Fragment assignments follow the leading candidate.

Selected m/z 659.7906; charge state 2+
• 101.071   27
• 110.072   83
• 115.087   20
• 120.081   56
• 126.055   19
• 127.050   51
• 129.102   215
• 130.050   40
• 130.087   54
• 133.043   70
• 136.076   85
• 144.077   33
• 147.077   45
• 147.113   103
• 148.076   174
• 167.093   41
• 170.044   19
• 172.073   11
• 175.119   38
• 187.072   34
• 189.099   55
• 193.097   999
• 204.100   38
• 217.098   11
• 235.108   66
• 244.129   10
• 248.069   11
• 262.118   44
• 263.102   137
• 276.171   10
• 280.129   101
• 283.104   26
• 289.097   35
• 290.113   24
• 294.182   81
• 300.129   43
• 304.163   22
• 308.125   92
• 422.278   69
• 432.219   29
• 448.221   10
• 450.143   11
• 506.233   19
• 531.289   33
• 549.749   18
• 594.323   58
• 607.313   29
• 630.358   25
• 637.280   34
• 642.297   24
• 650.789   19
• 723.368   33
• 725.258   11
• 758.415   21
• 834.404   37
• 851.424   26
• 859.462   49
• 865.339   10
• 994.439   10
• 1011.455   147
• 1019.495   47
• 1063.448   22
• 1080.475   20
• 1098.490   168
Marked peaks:
101.071,Q immonium
120.081,F immonium
129.102,y(1)-H2O
130.087,y(1)-NH3
133.043,C(cam) immonium
136.076,Y immonium
147.113,y(1)
187.072,int EG
193.097,a(1)
244.129,int DK
248.069,int SC(cam)
276.171,y(2)-H2O
280.129,a(2)
289.097,int C(cam)Q
290.113,b(2)-H2O
294.182,y(2)
308.125,b(2)
422.278,y(3)
448.221,int GDKF
450.143,b(3)-H2O
506.233,y(8)(2+)
549.749,y(9)(2+)
594.323,y(5)
650.789,precursor-H2O(2+)
723.368,y(6)
725.258,b(5)
834.404,y(7)-NH3
851.424,y(7)
994.439,y(8)-NH3
1011.455,y(8)
1080.475,y(9)-H2O
1098.490,y(9)
Possible peptides:
* (cam)-YSC(cam)QEGDKFK (75%)
* something else (25%)

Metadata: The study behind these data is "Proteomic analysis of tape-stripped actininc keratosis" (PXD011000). Sampled organism(s): Homo sapiens. The sample: material: skin stratum corneum (tape strip); clinical group: normal skin. Proteins were subjected to digestion with trypsin. Spectra from Q Exactive, fragmentation method HCD.